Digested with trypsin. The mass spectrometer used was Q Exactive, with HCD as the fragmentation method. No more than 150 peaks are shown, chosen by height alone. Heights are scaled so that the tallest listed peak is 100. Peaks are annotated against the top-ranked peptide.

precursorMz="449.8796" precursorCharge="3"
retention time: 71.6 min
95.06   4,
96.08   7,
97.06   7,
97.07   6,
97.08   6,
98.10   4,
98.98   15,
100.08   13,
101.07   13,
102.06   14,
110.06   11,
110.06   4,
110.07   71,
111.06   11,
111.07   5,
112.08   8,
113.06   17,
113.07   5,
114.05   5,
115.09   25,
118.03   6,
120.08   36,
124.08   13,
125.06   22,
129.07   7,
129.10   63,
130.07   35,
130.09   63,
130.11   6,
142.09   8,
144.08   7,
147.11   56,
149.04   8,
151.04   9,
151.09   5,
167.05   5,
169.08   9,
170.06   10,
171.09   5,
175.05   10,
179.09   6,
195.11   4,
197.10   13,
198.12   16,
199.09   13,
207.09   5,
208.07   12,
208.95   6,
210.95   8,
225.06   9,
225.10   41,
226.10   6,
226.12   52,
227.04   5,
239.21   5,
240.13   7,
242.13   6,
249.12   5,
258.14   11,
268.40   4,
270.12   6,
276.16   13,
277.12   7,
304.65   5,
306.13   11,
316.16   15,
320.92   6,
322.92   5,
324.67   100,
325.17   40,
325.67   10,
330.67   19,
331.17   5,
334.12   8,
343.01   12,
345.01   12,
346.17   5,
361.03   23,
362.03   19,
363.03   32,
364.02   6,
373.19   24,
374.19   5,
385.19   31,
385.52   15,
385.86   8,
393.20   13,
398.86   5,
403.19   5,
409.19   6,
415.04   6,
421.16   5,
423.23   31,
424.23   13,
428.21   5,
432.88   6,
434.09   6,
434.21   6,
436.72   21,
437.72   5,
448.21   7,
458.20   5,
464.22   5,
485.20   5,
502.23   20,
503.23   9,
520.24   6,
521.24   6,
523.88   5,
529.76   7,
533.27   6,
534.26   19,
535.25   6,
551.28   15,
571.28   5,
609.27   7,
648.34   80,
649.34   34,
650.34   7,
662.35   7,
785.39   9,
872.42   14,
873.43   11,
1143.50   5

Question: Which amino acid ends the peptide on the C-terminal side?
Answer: Lysine, i.e. K.

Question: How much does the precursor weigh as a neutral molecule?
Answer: 1346.617 Da [(m/z − 1.00728) × 3].

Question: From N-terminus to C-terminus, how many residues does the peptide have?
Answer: Residues: 11.

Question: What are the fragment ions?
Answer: 147.11: y1 | 276.16: y2 | 423.23: y3 | 551.28: y4 | 648.34: y5 | 324.67: y5^2 | 785.39: y6 | 393.20: y6^2 | 872.42: y7 | 436.72: y7^2 | 529.76: y8^2 | 129.10: y1-H2O | 130.09: y1-NH3 | 258.14: y2-H2O | 130.07: y2-NH3^2 | 533.27: y4-H2O | 534.26: y4-NH3 | 316.16: y5-NH3^2 | 373.19: int(PQF) | 502.23: int(PQFE) | 101.07: imm Q | 102.06: imm E | 110.07: imm H | 120.08: imm F | 111.07: imm H 13C | 130.11: y1-H2O 13C | 325.17: y5^2 13C | 325.67: y5^2 13C2 | 374.19: int(PQF) 13C | 424.23: y3 13C | 649.34: y5 13C

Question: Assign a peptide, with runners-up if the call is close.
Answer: MASWSHPQFEK
Estimated probability: 90%
Lower-ranked matches: none found

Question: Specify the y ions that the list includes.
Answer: y1, y2, y3, y4, y5, y6, y7 and y8.

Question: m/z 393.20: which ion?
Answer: The ion y6^2 accounts for m/z 393.20: the last 6 residues (HPQFEK), charge 2+.

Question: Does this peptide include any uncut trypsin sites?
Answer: The peptide contains none.